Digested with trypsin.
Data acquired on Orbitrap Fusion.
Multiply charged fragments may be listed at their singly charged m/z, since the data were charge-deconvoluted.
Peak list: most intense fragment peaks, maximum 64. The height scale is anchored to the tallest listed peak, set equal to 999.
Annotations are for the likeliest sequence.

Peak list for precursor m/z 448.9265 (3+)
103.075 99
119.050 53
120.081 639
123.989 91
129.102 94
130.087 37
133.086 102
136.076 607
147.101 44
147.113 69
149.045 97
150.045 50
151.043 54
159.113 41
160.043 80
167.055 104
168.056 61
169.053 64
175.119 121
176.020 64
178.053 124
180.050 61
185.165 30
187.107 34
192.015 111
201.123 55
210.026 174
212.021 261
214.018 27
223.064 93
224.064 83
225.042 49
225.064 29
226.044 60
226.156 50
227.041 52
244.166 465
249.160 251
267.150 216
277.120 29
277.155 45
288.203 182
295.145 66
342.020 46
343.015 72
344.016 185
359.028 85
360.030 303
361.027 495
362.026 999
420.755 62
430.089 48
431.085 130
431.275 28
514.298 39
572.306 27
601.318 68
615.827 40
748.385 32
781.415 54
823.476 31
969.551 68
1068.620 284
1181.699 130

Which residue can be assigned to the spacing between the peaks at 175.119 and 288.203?
The interval measures 113.084 and matches leucine or isoleucine (L/I), residue mass 113.084.

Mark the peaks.
175.119 = y1, 288.203 = y2, 514.298 = y4, 420.755 = y7(2+), 969.551 = y8, 1068.620 = y9, 1181.699 = y10, 277.155 = b2, 823.476 = y7-NH3, 249.160 = a2, 136.076 = imm. Y

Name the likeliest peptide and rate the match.
1. YLVEGIRPEIR: 0.99

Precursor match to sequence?
+1.1 ppm, based on a calculated m/z of 448.9260.

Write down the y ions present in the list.
y1, y2, y4, y7, y8, y9 and y10.

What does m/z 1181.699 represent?
The annotation at m/z 1181.699 is y10, which stands for the last 10 residues (LVEGIRPEIR), charge 1+.